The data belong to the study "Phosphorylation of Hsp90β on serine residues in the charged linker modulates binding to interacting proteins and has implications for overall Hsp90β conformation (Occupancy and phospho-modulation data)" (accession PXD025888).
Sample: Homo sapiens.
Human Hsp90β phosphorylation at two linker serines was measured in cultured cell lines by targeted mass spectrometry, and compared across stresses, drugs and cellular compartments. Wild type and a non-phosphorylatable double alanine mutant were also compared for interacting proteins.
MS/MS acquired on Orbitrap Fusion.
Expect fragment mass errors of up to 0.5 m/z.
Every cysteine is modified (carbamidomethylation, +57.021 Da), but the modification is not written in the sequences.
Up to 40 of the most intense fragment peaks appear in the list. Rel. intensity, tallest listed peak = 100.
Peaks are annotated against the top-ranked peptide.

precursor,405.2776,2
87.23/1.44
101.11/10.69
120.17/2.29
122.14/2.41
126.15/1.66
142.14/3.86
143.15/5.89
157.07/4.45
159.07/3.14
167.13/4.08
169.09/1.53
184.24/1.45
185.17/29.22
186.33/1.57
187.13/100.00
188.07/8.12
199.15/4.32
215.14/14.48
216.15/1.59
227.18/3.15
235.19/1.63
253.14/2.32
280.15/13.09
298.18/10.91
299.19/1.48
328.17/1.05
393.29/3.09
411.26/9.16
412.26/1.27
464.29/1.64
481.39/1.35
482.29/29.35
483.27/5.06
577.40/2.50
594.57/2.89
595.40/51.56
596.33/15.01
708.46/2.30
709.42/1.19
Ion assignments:
167.13,y1-H2O
185.17,y1
187.13,a2
215.14,b2
280.15,y2-H2O
298.18,y2
393.29,y3-H2O
411.26,y3
412.26,y3+i
482.29,y4
483.27,y4+i
577.40,y5-H2O
595.40,y5
596.33,y5+i
708.46,y6
709.42,y6+i
Rank 1: TLLAILR(+10) (confident, 99%)
Modified residues: a heavy SILAC label on R7
Chemical formula: C31[13C]6H70N6[15N]4O9
Precursor error: -0.4 ppm
Explained intensity: 81%
Observed mass: 808.541 Da
Stretches of unproven order: none